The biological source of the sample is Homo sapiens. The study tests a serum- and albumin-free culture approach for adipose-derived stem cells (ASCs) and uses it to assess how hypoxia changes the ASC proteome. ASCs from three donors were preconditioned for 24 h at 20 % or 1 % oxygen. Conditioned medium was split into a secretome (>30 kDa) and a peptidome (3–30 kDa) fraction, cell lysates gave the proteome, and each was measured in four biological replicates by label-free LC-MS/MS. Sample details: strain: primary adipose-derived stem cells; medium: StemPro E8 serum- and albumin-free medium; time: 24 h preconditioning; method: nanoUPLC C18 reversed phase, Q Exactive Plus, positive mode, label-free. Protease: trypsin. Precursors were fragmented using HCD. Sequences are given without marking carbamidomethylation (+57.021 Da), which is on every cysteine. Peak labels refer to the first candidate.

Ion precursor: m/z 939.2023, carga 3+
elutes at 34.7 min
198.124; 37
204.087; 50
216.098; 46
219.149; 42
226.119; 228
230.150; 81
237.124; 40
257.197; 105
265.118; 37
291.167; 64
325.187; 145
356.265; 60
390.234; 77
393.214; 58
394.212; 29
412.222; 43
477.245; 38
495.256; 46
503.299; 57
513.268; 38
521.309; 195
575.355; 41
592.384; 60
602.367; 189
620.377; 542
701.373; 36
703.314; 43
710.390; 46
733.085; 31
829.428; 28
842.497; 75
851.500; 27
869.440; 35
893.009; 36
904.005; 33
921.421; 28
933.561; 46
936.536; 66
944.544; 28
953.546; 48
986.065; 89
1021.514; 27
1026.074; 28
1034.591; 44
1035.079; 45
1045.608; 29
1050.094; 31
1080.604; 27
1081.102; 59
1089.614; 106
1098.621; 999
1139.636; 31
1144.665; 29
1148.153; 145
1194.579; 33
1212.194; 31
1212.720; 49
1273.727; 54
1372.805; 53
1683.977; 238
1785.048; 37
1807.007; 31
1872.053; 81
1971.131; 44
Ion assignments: 291.167 [y3], 390.234 [y4], 575.355 [y6], 1045.608 [y10], 1144.665 [y11], 1273.727 [y12], 1372.805 [y13], 1683.977 [y16], 842.497 [y16++], 1785.048 [y17], 893.009 [y17++], 1872.053 [y18], 936.536 [y18++], 1971.131 [y19], 986.065 [y19++], 1050.094 [y20++], 1098.621 [y21++], 1148.153 [y22++], 1212.194 [y23++], 265.118 [b2], 393.214 [b3], 521.309 [b4], 620.377 [b5], 944.544 [b8], 1089.614 [y21-H2O++], 1139.636 [y22-NH3++], 503.299 [b4-H2O], 602.367 [b5-H2O], 237.124 [a2], 592.384 [a5], 198.124 [int. PQ-CO], 226.119 [int. PQ], 230.150 [int. TK], 257.197 [int. KK], 325.187 [int. VPQ], 356.265 [int. KKV], 412.222 [int. PQVS], 513.268 [int. PQVST]
Best hit: YTKKVPQVSTPTLVEVSRNLGKVGSK [99%]
Modifications: none; Chemical formula: C125H215N35O38; Monoisotopic mass: 2814.5967 Da; Precursor mass error: -4.1 ppm; Matched intensity: 81%; Backbone bonds with an ion: 16 of 25; Protein's organism: Homo sapiens